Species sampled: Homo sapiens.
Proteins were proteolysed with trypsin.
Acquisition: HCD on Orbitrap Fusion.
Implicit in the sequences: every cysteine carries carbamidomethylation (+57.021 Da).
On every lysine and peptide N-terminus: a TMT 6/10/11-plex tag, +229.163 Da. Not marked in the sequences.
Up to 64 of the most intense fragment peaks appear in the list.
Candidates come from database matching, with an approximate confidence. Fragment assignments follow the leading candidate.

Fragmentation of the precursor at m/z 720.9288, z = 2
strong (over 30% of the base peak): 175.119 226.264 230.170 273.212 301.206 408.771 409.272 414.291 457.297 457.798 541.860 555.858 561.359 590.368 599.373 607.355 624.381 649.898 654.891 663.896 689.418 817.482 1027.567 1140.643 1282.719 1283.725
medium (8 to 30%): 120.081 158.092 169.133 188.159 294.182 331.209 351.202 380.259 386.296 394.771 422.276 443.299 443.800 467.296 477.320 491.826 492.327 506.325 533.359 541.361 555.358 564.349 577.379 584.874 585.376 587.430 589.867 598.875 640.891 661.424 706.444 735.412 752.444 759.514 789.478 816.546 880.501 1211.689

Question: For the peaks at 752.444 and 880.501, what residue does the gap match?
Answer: That is a gap of 128.057, so it matches glutamine (Q) (residue mass 128.059).

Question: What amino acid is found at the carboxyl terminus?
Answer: Arginine [R].

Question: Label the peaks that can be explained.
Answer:
  175.119 y1
  331.209 y3
  624.381 y6
  752.444 y7
  880.501 y8
  1027.567 y9
  1140.643 y10
  301.206 b1
  414.291 b2
  561.359 b3
  689.418 b4
  817.482 b5
  158.092 y1-NH3
  607.355 y6-NH3
  735.412 y7-NH3
  273.212 a1
  386.296 a2
  533.359 a3
  661.424 a4
  789.478 a5
  294.182 internal PPV
  351.202 internal PPVG
  120.081 imm F
  230.170 intact tag

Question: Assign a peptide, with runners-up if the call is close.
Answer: AIFQQPPVGVR
Conf.: 99%

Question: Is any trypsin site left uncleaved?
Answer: Zero missed sites.

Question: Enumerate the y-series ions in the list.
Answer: y1, y3, y6, y7, y8, y9 and y10.